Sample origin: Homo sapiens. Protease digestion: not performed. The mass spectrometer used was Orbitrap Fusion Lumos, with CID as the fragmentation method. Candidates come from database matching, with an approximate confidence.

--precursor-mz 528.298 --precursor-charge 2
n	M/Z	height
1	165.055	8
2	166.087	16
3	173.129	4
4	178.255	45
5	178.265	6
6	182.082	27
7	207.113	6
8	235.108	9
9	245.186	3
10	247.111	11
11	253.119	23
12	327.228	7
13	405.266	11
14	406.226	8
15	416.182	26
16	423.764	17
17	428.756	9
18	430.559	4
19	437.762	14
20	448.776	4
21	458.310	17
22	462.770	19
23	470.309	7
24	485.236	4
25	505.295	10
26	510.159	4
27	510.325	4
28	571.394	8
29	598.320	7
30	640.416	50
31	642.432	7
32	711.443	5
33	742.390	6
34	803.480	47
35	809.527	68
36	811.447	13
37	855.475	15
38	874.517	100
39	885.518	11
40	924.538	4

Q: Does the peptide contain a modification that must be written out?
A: No reportable modification.

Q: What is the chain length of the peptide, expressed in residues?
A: Length: 9 residues.

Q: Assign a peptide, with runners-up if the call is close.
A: SLLRGIYAY (confidence 0.99)

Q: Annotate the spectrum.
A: 173.129 -> a2; 182.082 -> y1; 235.108 -> y2-H2O; 253.119 -> y2; 416.182 -> y3; 428.756 -> b8-H2O²⁺; 437.762 -> b8²⁺; 470.309 -> b4; 640.416 -> b6; 742.390 -> y6; 803.480 -> b7; 855.475 -> y7; 874.517 -> b8

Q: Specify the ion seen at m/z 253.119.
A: The ion y2 accounts for m/z 253.119: the last 2 residues (AY), charge 1+.

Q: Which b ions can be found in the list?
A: b4, b6, b7 and b8.